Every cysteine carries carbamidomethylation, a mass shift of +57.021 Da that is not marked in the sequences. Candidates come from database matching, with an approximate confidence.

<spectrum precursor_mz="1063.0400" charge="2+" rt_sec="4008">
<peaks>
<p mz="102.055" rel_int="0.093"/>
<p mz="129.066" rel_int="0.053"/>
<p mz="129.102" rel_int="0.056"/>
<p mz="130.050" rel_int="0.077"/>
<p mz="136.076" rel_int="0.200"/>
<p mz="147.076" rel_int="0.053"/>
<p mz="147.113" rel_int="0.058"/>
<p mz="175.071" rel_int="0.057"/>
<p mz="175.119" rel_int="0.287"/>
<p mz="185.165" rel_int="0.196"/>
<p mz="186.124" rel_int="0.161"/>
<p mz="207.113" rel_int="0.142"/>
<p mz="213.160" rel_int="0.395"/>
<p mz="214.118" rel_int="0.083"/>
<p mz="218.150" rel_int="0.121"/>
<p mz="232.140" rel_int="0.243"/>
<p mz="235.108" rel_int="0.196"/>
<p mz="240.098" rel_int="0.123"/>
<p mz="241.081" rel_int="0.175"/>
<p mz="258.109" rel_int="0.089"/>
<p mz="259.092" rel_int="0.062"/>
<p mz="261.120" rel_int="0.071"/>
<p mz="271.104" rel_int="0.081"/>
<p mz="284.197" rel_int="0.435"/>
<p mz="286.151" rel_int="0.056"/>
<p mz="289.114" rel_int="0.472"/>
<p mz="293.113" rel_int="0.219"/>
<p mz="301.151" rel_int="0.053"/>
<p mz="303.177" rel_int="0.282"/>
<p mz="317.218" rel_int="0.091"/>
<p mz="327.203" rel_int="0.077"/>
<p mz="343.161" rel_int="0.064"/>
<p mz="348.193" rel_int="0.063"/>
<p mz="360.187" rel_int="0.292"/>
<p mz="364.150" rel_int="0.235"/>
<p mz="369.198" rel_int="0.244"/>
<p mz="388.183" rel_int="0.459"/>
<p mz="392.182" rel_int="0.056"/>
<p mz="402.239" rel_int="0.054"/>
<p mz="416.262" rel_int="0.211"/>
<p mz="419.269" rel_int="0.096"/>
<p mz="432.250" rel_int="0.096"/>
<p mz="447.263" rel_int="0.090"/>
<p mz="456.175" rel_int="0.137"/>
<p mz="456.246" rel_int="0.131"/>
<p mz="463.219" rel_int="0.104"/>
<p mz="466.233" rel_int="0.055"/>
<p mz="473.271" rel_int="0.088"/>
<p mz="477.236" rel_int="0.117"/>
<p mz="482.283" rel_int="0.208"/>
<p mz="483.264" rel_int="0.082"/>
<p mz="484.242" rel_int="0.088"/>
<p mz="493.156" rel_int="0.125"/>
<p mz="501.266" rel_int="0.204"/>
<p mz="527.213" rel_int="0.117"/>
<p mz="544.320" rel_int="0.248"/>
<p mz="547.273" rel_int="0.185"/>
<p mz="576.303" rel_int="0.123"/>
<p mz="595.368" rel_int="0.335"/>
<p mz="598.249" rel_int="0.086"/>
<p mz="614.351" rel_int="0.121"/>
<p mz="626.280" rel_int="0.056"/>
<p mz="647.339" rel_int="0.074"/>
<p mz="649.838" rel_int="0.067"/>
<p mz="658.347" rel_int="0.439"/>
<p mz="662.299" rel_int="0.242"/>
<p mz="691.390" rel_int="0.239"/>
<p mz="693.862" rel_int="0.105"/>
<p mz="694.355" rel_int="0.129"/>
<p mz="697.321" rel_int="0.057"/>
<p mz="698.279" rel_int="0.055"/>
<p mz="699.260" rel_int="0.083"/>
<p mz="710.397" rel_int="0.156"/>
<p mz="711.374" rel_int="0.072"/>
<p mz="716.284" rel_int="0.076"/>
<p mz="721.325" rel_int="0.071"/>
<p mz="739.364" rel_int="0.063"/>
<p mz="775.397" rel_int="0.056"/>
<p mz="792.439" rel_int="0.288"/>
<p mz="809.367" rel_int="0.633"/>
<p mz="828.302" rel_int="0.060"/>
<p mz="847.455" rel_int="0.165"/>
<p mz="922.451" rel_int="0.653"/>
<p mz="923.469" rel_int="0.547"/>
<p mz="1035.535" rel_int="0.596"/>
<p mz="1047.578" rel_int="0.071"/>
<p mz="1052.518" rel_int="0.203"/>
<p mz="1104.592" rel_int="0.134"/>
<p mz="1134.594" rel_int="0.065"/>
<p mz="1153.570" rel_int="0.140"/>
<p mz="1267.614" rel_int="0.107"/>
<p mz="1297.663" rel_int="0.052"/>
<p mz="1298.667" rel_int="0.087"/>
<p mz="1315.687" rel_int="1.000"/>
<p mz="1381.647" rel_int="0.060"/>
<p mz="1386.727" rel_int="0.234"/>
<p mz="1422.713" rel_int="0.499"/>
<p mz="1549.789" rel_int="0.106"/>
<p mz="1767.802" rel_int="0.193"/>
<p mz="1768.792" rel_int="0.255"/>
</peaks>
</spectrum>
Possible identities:
#1 VLAYEYAPNGSLHDILHGR, 99%
Modifications: none
Elemental formula: C96H145N27O28
Mass error: -4.6 ppm
Protein: Receptor-like cytoplasmic kinase 1 (CARK1, Q9LUT0)
Residues: 138-156
Taxon: Arabidopsis thaliana
Measured neutral mass: 2124.065 Da
Order not shown by the fragments: V1-L2, P8-N9, S11-L12
Peaks accounted for: {"102.055": "imm(E)", "136.076": "imm(Y)", "175.119": "y1", "185.165": "a2", "213.160": "b2", "232.140": "y2", "284.197": "b3", "348.193": "internal LAY", "364.150": "internal AYE", "369.198": "y3", "447.263": "b4", "456.175": "internal YEY", "477.236": "internal LAYE", "482.283": "y4", "527.213": "internal AYEY", "576.303": "b5", "595.368": "y5", "649.838": "y12-NH3²⁺", "658.347": "y12²⁺", "693.862": "y13²⁺", "710.397": "y6", "711.374": "a6", "739.364": "b6", "775.397": "y14²⁺", "847.455": "y7", "1047.578": "y9", "1104.592": "y10", "1298.667": "y12-NH3", "1315.687": "y12", "1386.727": "y13", "1549.789": "y14"}

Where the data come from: For digestion, trypsin was used. Fragment spectra were generated by HCD and measured on Q Exactive HF.